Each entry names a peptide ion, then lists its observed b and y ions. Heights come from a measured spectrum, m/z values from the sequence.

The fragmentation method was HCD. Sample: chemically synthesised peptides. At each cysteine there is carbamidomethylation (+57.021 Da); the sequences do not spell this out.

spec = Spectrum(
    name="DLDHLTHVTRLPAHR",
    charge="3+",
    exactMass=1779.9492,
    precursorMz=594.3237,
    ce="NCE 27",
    peak_list={175.1190: (29, "y1"), 229.1183: (10, "b2"), 344.1452: (5, "b3"), 425.7539: (8, "y7++"), 475.2881: (10, "y8++"), 481.2041: (24, "b4"), 543.8176: (23, "y9++"), 593.3518: (6, "y5"), 650.8835: (100, "y11++"), 695.3359: (5, "b6"), 719.4129: (46, "y12++"), 735.3966: (5, "b13++"), 776.9264: (52, "y13++"), 803.9261: (13, "b14++"), 832.3948: (2, "b7"), 833.4684: (2, "y14++"), 931.4632: (2, "b8")}
)

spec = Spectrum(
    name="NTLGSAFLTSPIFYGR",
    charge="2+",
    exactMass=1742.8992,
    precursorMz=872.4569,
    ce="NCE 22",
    peak_list={175.1190: (3, "y1"), 216.0979: (17, "b2"), 232.1404: (17, "y2"), 329.1819: (15, "b3"), 386.2034: (15, "b4"), 395.2037: (15, "y3"), 473.2354: (9, "b5"), 542.2722: (15, "y4"), 544.2725: (17, "b6"), 655.3562: (1, "y5"), 691.3409: (18, "b7"), 708.3695: (4, "y13++"), 752.4090: (59, "y6"), 764.9116: (38, "y14++"), 804.4250: (20, "b8"), 815.4354: (6, "y15++"), 839.4410: (79, "y7"), 905.4727: (22, "b9"), 940.4887: (100, "y8"), 992.5048: (9, "b10"), 1053.5728: (72, "y9"), 1200.6411: (85, "y10"), 1202.6416: (5, "b12"), 1271.6783: (34, "y11"), 1349.7100: (6, "b13"), 1358.7103: (20, "y12"), 1415.7318: (58, "y13"), 1512.7733: (6, "b14"), 1528.8158: (7, "y14")}
)

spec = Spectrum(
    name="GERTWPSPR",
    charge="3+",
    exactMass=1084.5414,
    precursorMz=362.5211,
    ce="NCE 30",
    peak_list={175.1190: (23, "y1"), 187.0713: (3, "b2"), 228.6319: (22, "y4++"), 272.1717: (36, "y2"), 315.6534: (2, "b5++"), 343.1725: (16, "b3"), 359.2037: (37, "y3"), 364.1797: (2, "b6++"), 372.1954: (1, "y6++"), 444.2201: (28, "b4"), 450.2459: (3, "y7++"), 456.2565: (100, "y4"), 630.2994: (17, "b5")}
)

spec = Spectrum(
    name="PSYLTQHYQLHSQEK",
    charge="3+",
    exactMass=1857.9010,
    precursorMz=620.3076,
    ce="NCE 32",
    peak_list={147.1128: (12, "y1"), 185.0921: (50, "b2"), 276.1554: (15, "y2"), 348.1554: (28, "b3"), 404.2140: (11, "y3"), 414.2060: (10, "b7++"), 461.2395: (6, "b4"), 491.2460: (48, "y4"), 495.7376: (4, "b8++"), 516.7591: (11, "y8++"), 559.7669: (6, "b9++"), 562.2871: (4, "b5"), 585.2885: (32, "y9++"), 628.3049: (41, "y5"), 649.3178: (8, "y10++"), 684.8384: (3, "b11++"), 690.3457: (6, "b6"), 699.8417: (48, "y11++"), 741.3890: (21, "y6"), 756.3837: (41, "y12++"), 827.4046: (8, "b7"), 837.9153: (55, "y13++"), 869.4476: (25, "y7"), 881.4314: (100, "y14++"), 1032.5109: (41, "y8"), 1118.5265: (3, "b9"), 1169.5698: (32, "y9"), 1231.6106: (2, "b10"), 1297.6284: (3, "y10"), 1398.6760: (7, "y11")}
)

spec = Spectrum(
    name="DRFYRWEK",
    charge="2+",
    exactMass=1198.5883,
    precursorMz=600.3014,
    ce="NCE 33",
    peak_list={147.1128: (57, "y1"), 272.1353: (6, "b2"), 276.1554: (3, "y2"), 369.6877: (10, "b5++"), 462.2347: (5, "y3"), 527.2487: (19, "b7++"), 542.7880: (100, "y7++"), 781.3992: (7, "y5"), 928.4676: (12, "y6")}
)

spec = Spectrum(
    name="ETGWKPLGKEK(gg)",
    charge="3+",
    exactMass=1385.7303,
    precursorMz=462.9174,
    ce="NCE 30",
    peak_list={131.0815: (1, "y1++"), 231.0975: (9, "b2"), 259.6503: (7, "y3++"), 261.1557: (9, "y1"), 288.1190: (1, "b3"), 390.1983: (5, "y2"), 393.2294: (17, "y6++"), 457.2769: (31, "y7++"), 518.2933: (89, "y3"), 550.3166: (90, "y8++"), 563.7982: (10, "b10++"), 575.3148: (40, "y4"), 578.8273: (30, "y9++"), 602.2933: (2, "b5"), 629.3511: (23, "y10++"), 688.3988: (15, "y5"), 785.4516: (100, "y6"), 913.5466: (6, "y7"), 1126.5891: (2, "b10")}
)

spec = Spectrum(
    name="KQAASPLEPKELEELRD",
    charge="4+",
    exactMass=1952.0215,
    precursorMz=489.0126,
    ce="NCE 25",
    peak_list={134.0448: (4, "y1"), 243.6372: (2, "b5++"), 290.1459: (2, "y2"), 292.1635: (15, "b6++"), 328.1979: (2, "b3"), 348.7056: (5, "b7++"), 376.8680: (10, "y9+++"), 399.2350: (10, "b4"), 403.2299: (9, "y3"), 413.2269: (6, "b8++"), 486.2671: (42, "b5"), 489.9278: (40, "y12+++"), 516.2720: (5, "y8++"), 518.9385: (3, "y13+++"), 532.2725: (17, "y4"), 564.7984: (100, "y9++"), 566.2966: (2, "y15+++"), 583.3198: (4, "b6"), 590.3220: (6, "b11++"), 629.3197: (27, "y10++"), 646.8641: (8, "b12++"), 661.3151: (5, "y5"), 685.8618: (17, "y11++"), 696.4039: (20, "b7"), 711.3854: (4, "b13++"), 734.3881: (14, "y12++"), 774.3992: (2, "y6"), 825.4465: (5, "b8"), 903.4418: (4, "y7")}
)

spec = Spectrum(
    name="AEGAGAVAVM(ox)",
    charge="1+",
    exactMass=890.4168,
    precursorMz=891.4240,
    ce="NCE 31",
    peak_list={166.0532: (86, "y1"), 201.0870: (13, "b2"), 258.1085: (38, "b3"), 265.1216: (71, "y2"), 329.1456: (24, "b4"), 336.1588: (45, "y3"), 386.1670: (30, "b5"), 435.2272: (43, "y4"), 457.2041: (91, "b6"), 556.2725: (100, "b7"), 563.2858: (6, "y6"), 627.3097: (69, "b8"), 726.3781: (19, "b9")}
)

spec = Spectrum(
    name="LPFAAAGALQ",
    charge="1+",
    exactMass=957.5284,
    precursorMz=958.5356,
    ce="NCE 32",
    peak_list={211.1441: (14, "b2"), 260.1605: (23, "y2"), 358.2125: (26, "b3"), 429.2496: (58, "b4"), 500.2867: (44, "b5"), 571.3239: (39, "b6"), 628.3453: (53, "b7"), 699.3824: (100, "b8"), 812.4665: (27, "b9")}
)

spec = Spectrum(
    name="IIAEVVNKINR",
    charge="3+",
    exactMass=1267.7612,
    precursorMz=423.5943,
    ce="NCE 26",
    peak_list={227.1754: (8, "b2"), 289.1619: (2, "y2"), 372.2298: (4, "y6++"), 402.2459: (3, "y3"), 421.7640: (11, "y7++"), 486.2853: (7, "y8++"), 521.8038: (100, "y9++"), 530.3409: (3, "y4"), 578.3458: (32, "y10++"), 644.3839: (11, "y5"), 743.4523: (9, "y6"), 842.5207: (5, "y7"), 971.5632: (2, "y8")}
)

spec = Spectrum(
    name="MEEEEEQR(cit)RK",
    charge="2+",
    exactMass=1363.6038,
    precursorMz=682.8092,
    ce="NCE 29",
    peak_list={147.1128: (13, "y1"), 261.0904: (100, "b2"), 303.2139: (59, "y2"), 390.1329: (48, "b3"), 423.7250: (6, "y6++"), 460.2990: (14, "y3"), 488.2463: (19, "y7++"), 519.1755: (28, "b4"), 552.7676: (85, "y8++"), 588.3576: (24, "y4"), 617.2889: (36, "y9++"), 648.2181: (8, "b5"), 717.4002: (33, "y5"), 777.2607: (12, "b6"), 846.4428: (45, "y6"), 975.4854: (34, "y7"), 1104.5280: (48, "y8"), 1233.5706: (7, "y9")}
)

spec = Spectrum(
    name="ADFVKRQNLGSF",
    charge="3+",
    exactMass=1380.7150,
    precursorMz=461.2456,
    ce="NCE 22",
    peak_list={166.0863: (88, "y1"), 187.0713: (20, "b2"), 253.1183: (21, "y2"), 310.1397: (2, "y3"), 334.1397: (13, "b3"), 433.2082: (4, "b4"), 475.2643: (3, "y8++"), 480.2565: (2, "b8++"), 524.7985: (8, "y9++"), 536.7985: (8, "b9++"), 565.3093: (28, "b10++"), 598.3328: (64, "y10++"), 608.8253: (100, "b11++"), 655.8462: (26, "y11++")}
)

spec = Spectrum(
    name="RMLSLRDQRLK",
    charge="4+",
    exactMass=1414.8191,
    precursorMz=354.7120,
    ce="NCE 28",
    peak_list={147.1128: (65, "y1"), 260.1969: (15, "y2"), 272.6819: (29, "y4++"), 288.1489: (30, "b2"), 379.2287: (8, "b6++"), 386.2171: (10, "b9+++"), 401.2329: (16, "b3"), 408.2459: (7, "y6++"), 423.9118: (6, "b10+++"), 436.7422: (100, "b7++"), 464.7880: (13, "y7++"), 488.2650: (7, "b4"), 508.3040: (47, "y8++"), 544.3566: (7, "y4"), 564.8460: (9, "y9++")}
)